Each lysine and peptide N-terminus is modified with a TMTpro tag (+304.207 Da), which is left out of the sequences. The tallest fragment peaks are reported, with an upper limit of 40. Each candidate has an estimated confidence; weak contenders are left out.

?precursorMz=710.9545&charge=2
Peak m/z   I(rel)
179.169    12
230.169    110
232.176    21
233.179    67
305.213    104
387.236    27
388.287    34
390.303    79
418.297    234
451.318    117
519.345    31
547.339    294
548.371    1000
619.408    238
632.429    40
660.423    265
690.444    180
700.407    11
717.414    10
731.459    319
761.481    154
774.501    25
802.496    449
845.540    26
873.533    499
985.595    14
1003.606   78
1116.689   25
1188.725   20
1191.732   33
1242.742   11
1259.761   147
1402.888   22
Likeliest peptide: LELAAAPK
Estimated probability: 99%
Alternatives: none in contention
Intensity explained: 88%
Bonds covered: 7 of 7
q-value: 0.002
Source protein: Titin (Ttn, A2ASS6)
Species: Mus musculus
Neutral mass: 1419.894 Da
Order taken from the database: none
Peaks accounted for:
451.318,y1
548.371,y2
619.408,y3
690.444,y4
761.481,y5
1003.606,y7
418.297,b1
547.339,b2
660.423,b3
731.459,b4
802.496,b5
873.533,b6
985.595,y7-H2O
390.303,a1
519.345,a2
632.429,a3
774.501,a5
845.540,a6
305.213,cleaved tag

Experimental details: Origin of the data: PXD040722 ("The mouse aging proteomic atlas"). The sample was obtained from Mus musculus. Experimental condition: strain: C57BL/6J; genotype: wild type; mixed in run: ages 6, 15, 24 and 30 months. Peptides were produced with trypsin as the protease. Acquisition instrument: Orbitrap Fusion Lumos.